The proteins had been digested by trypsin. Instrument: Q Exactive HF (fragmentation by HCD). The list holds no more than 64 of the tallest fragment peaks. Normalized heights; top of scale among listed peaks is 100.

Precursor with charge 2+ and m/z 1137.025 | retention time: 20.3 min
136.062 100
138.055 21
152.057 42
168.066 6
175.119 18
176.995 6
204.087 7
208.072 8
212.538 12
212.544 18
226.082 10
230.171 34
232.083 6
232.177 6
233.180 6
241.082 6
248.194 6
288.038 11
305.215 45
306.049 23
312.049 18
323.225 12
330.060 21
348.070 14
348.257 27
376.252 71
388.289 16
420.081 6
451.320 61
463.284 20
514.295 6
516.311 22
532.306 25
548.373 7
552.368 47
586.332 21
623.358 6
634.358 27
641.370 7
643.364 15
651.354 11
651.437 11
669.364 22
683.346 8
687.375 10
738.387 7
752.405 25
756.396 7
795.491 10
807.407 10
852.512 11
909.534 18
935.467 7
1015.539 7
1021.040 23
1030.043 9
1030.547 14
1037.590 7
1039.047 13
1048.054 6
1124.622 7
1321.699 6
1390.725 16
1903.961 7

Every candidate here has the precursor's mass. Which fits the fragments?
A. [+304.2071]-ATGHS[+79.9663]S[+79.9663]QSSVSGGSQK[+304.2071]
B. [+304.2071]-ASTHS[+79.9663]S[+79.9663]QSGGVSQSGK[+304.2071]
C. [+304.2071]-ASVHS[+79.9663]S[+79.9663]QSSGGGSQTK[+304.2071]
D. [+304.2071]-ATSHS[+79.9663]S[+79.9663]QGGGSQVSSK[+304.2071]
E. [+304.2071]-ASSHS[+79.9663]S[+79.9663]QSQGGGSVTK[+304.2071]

Option E, [+304.2071]-ASSHS[+79.9663]S[+79.9663]QSQGGGSVTK[+304.2071]. Matched b and y ions per candidate: 2 for A, 4 for B, 4 for C, 3 for D and 11 for E.

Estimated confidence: 90%
Peak annotations: 451.320 y1 | 552.368 y2 | 651.437 y3 | 795.491 y5 | 852.512 y6 | 909.534 y7 | 1037.590 y8 | 1124.622 y9 | 376.252 b1 | 463.284 b2 | 687.375 b4 | 1321.699 y11-H3PO4 | 532.306 b3-H2O | 669.364 b4-H2O | 756.396 b5-H3PO4 | 348.257 a1 | 305.215 whole tag